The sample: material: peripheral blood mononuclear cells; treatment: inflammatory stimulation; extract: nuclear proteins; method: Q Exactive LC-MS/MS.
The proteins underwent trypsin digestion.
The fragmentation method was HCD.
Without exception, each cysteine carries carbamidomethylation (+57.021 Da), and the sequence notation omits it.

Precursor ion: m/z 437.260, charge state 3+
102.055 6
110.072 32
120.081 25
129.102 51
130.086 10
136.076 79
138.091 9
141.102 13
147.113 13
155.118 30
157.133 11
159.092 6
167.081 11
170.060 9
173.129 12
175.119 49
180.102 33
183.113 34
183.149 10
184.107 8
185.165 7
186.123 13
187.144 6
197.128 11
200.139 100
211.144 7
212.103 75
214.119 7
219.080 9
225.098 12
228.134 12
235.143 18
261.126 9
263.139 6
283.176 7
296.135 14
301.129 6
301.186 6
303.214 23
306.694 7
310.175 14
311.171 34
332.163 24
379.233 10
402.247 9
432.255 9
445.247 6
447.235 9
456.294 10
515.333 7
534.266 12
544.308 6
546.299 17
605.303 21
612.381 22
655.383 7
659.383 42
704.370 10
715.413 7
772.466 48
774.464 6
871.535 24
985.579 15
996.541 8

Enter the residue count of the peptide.
The peptide has 11 residues.

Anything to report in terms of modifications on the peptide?
None.

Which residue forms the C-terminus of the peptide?
Arginine (R).

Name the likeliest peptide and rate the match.
NLPNVIINEKR [99%]

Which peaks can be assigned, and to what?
{"y1": 175.119, "y2": 303.214, "y3": 432.255, "y4": 546.299, "y5": 659.383, "y6": 772.466, "y7": 871.535, "y8": 985.579, "b2": 228.134, "a2": 200.139, "prec^2+": 655.383, "internal PNV": 311.171, "imm E": 102.055}

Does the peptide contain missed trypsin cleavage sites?
n = 1; after K10.